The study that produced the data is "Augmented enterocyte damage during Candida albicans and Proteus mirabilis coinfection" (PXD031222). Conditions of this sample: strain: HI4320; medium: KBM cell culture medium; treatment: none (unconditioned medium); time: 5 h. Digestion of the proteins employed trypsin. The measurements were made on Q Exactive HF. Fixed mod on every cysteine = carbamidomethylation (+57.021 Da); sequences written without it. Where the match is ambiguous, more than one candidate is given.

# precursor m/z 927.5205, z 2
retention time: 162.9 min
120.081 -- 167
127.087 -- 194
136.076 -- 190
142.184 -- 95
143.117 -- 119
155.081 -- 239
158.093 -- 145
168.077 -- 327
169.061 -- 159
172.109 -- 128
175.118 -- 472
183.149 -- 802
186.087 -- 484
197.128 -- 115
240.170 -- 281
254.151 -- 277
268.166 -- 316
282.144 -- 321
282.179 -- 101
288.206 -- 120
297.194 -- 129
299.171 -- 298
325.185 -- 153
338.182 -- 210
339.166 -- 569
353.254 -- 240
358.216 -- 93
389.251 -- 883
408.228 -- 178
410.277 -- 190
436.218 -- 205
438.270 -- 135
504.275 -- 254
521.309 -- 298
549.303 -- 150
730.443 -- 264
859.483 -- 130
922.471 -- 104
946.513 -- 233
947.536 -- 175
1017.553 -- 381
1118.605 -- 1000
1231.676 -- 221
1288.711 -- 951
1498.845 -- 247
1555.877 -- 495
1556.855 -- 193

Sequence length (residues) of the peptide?
18 residues long.

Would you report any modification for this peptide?
No modifications to list.

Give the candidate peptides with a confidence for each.
QGIGPIGLTASELIDTIR
P(correct): 99%
Lower-ranked matches: none found

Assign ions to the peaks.
internal-GP-CO 127.087
internal-GP 155.081
a2 158.093
b2-H2O 168.077
b2-NH3 169.061
y1 175.118
b2 186.087
internal-IGP 268.166
b3-NH3 282.144
y2 288.206
b3 299.171
internal-GIGP 325.185
b4-H2O 338.182
b4-NH3 339.166
y3 389.251
b5-NH3 436.218
y4 504.275
b6-NH3 549.303
y6 730.443
y7 859.483
y8 946.513
y9 1017.553
y10 1118.605
y11 1231.676
y12 1288.711
y14 1498.845
y15 1555.877